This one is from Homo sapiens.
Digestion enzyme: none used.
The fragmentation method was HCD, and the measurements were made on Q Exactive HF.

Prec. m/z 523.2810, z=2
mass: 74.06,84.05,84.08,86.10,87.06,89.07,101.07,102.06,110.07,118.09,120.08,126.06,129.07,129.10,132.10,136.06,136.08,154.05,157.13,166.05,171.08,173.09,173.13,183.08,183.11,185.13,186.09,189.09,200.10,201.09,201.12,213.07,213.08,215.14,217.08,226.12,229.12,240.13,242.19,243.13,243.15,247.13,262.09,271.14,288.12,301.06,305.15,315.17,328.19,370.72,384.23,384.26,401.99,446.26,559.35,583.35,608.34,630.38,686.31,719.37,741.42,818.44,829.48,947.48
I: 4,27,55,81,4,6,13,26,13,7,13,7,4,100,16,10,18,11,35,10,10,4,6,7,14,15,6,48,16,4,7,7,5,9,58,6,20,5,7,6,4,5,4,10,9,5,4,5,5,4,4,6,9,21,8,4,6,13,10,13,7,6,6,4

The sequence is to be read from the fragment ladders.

With a charge of 2+, the precursor at m/z 523.2810 amounts to 1044.547 Da as a neutral molecule.

y-ion series, C-terminus onward, starting at 19.018 (water plus a proton):
y1 132.10: +113.08 = L/I
y2 247.13: +115.03 = D
y4 446.26: +199.13 = maybe A + K; order not shown
y5 559.35: +113.09 = L/I
y6 630.38: +71.03 = A
y8 829.48: +199.10 = maybe A + Q; order not shown
Step from the last y ion to MH+: 216.07 = maybe C + L/I, or D + T, or E + S; order not shown

b series, read from the N-terminus, beginning at a proton (1.007):
b2 217.08: +216.07 = maybe D + T, or E + S; order not shown
b3 288.12: +71.04 = A

The complement of y 630.38 lies 128.06 from b 288.12: Q

Result: <gap 216.07>AQAL<gap 199.13>DL, incomplete where a mass is shown. L = Leu or Ile.

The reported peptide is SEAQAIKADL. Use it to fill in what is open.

- SE: calculated 216.075, observed 216.07
- KA: calculated 199.132, observed 199.13
Whole peptide: calculated 1044.545 Da, measured 1044.547.

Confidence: secure, 99%
Labelled peaks:
84.05  Imm-E-18
84.08  Imm-K-17
86.10  Imm-L/I
101.07  Imm-Q
102.06  Imm-E
132.10  y1
189.09  a2
217.08  b2
229.12  y2-18
247.13  y2
271.14  int AQA
288.12  b3
315.17  int KAD
370.72  y7-18^2
384.23  int AQAI
384.26  int AIKA
446.26  y4
559.35  y5
630.38  y6
741.42  y7-17
829.48  y8